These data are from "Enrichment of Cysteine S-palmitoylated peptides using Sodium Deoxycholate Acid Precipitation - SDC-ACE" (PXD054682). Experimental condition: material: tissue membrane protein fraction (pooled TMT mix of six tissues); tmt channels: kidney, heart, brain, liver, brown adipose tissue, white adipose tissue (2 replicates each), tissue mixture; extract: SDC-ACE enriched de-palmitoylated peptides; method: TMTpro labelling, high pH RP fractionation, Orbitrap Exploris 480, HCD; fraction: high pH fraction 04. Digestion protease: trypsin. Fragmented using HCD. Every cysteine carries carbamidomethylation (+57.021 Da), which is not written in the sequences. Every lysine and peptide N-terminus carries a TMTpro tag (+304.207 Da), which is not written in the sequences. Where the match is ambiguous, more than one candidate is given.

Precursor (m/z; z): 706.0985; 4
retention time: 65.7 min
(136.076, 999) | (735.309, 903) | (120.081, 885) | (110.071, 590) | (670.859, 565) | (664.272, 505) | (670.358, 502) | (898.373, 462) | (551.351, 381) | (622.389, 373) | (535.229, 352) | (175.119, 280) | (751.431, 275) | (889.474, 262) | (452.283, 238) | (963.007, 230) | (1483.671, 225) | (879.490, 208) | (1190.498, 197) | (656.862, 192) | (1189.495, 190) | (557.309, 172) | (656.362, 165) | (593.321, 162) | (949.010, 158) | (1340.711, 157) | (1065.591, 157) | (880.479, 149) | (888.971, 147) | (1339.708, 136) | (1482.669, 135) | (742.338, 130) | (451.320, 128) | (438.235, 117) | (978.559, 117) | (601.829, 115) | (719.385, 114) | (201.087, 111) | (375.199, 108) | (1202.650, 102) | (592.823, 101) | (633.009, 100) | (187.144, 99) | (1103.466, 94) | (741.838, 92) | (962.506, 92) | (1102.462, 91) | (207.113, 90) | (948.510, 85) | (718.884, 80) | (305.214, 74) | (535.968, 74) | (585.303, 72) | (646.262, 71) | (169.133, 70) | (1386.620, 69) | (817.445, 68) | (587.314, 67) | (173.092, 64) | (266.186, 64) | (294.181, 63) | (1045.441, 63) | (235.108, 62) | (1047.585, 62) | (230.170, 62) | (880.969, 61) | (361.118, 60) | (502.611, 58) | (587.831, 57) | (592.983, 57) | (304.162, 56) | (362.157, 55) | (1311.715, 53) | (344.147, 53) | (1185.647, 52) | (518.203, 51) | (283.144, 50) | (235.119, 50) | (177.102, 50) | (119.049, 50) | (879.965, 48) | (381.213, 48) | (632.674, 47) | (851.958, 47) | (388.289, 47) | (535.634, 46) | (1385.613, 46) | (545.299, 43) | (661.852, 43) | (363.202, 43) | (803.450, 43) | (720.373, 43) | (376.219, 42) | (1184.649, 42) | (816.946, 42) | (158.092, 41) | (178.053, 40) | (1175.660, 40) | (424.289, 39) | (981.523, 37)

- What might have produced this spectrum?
  FVAEQVSHHPPVSGFYAECAER
Assignment confidence: confident

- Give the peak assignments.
  - imm H, 110.071
- imm F, 120.081
- imm Y, 136.076
- y1-NH3, 158.092
- int AE-CO, 173.092
- y1, 175.119
- int AE, 201.087
- int YA-CO, 207.113
- int YA, 235.108
- int HP, 235.119
- int PPV, 294.181
- y2, 304.162
- intact tag, 305.214
- int SHH-H2O, 344.147
- int AEC, 361.118
- int SHH, 362.157
- y3, 375.199
- int PPVS, 381.213
- a1, 424.289
- int PPVSG, 438.235
- b1, 452.283
- y4-NH3, 518.203
- y4, 535.229
- b2, 551.351
- int PPVSGF, 585.303
- b8-H2O++, 592.823
- b14+++, 592.983
- b8++, 601.829
- b3, 622.389
- y5-H2O, 646.262
- y5, 664.272
- b9++, 670.358
- b9++ iso1, 670.859
- b10++, 718.884
- b10++ iso1, 719.385
- y6, 735.309
- y13++, 741.838
- y13++ iso1, 742.338
- b4, 751.431
- b12++, 816.946
- b12++ iso1, 817.445
- b5, 879.490
- b14-H2O++, 879.965
- b14++, 888.971
- b14++ iso1, 889.474
- y7, 898.373
- b15++, 962.506
- b6, 978.559
- y8, 1045.441
- b7-H2O, 1047.585
- b7, 1065.591
- y9, 1102.462
- y9 iso1, 1103.466
- b8-H2O, 1184.649
- b8-H2O iso1, 1185.647
- y10, 1189.495
- y10 iso1, 1190.498
- b8, 1202.650
- a9, 1311.715
- b9, 1339.708
- b9 iso1, 1340.711
- y12, 1385.613
- y12 iso1, 1386.620
- y13, 1482.669
- y13 iso1, 1483.671

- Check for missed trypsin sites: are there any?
  No missed sites.

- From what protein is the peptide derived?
  Oxysterol-binding protein-related protein 11 (Osbpl11, Q8CI95, Mus musculus), residues 509 to 530.

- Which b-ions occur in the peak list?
  b1, b2, b3, b4, b5, b6, b7, b8, b9, b10, b12, b14 and b15.